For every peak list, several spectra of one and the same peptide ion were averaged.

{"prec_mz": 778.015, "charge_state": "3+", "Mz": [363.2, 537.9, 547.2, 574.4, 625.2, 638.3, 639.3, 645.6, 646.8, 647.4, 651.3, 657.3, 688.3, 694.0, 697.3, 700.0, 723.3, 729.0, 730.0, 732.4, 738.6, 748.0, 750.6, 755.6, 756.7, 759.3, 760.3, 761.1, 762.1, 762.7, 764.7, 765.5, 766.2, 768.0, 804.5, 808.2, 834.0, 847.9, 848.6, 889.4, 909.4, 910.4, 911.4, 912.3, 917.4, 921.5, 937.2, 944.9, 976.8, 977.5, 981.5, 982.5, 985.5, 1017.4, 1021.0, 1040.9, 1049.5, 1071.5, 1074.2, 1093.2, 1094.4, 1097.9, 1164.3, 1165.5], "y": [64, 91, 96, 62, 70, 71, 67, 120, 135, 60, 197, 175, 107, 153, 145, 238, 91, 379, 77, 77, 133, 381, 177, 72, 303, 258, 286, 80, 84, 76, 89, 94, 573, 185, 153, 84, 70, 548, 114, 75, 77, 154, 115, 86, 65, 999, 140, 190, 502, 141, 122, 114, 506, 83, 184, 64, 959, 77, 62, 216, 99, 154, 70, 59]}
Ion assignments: b4 = 363.2; y9^2+ = 537.9; y5 = 547.2; b6 = 638.3; y11^2+ = 646.8; y12^2+ or a7 = 697.3; y20^3+ = 729.0; y13^2+ = 748.0; b14^2+ = 762.7; y14^2+ = 804.5; y7 = 808.2; y15^2+ = 847.9; y16^2+ = 921.5; y8 = 937.2; y17^2+ = 985.5; y18^2+ = 1021.0; y19^2+ = 1049.5; y20^2+ = 1093.2
Assignment: FSGAQM[Oxidation]SLTTAFHENFGEGER
Assignment confidence: 0.99
Modified residues: oxidation on M6
Molecular formula: C100H146N28O35S
Intensity explained: 45%

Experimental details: Organism of origin: Escherichia coli. Fragmentation: CID. MS2 resolution: low (0.5 m/z tolerance).